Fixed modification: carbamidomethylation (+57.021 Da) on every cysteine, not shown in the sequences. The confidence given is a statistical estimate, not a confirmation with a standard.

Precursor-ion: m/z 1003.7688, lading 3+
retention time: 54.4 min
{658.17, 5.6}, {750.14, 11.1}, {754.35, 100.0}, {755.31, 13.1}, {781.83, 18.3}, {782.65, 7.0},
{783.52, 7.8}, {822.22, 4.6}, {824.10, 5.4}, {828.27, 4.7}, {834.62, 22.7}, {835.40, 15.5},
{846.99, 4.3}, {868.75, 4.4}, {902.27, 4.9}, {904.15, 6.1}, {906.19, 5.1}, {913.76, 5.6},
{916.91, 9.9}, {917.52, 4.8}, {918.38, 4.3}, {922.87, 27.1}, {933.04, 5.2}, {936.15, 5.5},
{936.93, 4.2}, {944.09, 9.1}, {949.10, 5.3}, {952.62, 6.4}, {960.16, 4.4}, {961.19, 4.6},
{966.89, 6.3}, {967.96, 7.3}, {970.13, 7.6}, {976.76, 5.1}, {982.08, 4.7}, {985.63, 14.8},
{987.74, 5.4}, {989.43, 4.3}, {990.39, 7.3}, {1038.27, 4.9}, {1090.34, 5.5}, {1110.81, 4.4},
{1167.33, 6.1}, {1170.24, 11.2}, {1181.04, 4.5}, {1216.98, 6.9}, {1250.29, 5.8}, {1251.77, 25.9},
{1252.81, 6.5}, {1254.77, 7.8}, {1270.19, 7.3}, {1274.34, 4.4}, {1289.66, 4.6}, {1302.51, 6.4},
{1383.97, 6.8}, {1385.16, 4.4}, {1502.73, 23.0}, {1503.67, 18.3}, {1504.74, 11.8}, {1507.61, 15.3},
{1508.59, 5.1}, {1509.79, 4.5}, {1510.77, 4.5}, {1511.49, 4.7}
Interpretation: LEYGGQTWHEHCFLCSGCEQPLGSR at M+1 [70%]; else something unlisted [30%]
Fragment assignments: 750.14 b12++; 754.35 y18+++; 781.83 y19-H2O+++; 922.87 y23+++; 1181.04 y19++

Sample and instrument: The proteins underwent trypsin digestion. Fragmentation = CID. Fragment tolerance: 0.5 m/z.